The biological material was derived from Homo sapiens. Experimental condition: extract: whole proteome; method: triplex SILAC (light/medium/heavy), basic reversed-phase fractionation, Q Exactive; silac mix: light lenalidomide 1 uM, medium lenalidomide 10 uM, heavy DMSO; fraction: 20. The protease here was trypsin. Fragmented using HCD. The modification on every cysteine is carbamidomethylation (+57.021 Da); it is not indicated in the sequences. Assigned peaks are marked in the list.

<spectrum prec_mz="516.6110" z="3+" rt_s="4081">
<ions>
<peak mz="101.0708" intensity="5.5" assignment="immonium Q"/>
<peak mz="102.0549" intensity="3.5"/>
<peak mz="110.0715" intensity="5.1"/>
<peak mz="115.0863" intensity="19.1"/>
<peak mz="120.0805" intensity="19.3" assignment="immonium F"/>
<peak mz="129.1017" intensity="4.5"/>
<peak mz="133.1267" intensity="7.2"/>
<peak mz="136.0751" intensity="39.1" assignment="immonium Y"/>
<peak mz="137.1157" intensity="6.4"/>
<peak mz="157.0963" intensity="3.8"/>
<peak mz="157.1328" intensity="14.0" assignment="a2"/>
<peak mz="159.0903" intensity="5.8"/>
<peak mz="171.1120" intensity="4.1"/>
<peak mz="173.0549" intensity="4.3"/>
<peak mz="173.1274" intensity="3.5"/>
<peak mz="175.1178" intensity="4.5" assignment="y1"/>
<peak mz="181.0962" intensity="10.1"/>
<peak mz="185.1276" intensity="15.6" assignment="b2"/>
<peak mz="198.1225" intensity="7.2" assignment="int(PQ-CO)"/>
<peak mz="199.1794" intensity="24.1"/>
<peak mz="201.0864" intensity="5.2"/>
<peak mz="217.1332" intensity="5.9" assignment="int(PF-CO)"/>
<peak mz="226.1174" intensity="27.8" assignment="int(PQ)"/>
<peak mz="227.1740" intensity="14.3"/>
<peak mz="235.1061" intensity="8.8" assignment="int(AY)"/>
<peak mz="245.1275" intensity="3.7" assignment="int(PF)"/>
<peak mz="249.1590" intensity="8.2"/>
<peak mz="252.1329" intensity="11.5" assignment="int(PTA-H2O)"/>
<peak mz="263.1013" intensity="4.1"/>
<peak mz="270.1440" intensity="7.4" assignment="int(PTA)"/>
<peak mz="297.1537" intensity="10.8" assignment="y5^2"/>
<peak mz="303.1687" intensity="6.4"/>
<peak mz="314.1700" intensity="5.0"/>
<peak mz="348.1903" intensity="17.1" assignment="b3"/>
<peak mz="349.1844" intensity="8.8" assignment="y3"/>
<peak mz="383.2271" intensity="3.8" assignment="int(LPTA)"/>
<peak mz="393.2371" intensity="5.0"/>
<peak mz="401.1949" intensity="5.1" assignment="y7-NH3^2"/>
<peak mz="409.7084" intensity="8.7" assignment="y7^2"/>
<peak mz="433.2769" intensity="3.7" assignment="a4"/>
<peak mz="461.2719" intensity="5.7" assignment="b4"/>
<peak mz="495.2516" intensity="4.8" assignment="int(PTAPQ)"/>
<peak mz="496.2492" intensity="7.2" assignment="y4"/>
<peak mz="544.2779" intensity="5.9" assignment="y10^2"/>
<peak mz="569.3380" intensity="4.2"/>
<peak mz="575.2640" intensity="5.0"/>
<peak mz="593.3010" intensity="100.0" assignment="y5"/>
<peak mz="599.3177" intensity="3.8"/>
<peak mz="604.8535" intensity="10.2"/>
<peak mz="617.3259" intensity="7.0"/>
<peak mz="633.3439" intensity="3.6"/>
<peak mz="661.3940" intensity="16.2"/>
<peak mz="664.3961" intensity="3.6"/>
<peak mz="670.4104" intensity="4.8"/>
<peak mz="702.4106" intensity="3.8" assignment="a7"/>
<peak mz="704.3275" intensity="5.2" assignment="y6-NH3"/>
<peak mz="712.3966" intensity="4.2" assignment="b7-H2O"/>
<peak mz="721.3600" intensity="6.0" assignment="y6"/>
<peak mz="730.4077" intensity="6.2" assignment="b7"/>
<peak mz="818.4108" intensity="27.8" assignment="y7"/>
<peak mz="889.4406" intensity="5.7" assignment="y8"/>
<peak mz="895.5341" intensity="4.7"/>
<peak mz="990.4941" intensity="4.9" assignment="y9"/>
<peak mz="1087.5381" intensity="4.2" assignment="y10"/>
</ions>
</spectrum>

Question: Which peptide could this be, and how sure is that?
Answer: {"LAYLPTAPQPFSSR": "99%"}

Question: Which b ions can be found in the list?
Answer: b2, b3, b4 and b7.